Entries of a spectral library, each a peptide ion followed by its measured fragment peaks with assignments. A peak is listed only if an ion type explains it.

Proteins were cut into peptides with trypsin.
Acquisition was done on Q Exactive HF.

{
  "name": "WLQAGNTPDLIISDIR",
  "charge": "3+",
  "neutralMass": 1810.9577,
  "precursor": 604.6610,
  "mass_to_charge": [159.091, 175.119, 272.174, 288.202, 326.171, 371.170, 403.229, 428.228, 439.256, 473.237, 482.241, 490.262, 499.261, 585.333, 657.355, 716.428, 771.377, 829.518, 944.543, 983.454, 1041.591],
  "int": [0.357, 0.595, 0.134, 1.000, 0.254, 0.033, 0.054, 0.039, 0.042, 0.045, 0.035, 0.321, 0.043, 0.035, 0.034, 0.324, 0.121, 0.092, 0.056, 0.098, 0.138],
  "ann": ["imm. W", "y1", "a2", "y2", "internal-PDL", "internal-QAGN", "y3", "b3", "internal-PDLI", "y4-NH3", "b4-NH3", "y4", "b4", "y5-H2O", "y12(2+)", "y6", "b7", "y7", "y8", "b9", "y9"]
}
ID confidence: 99%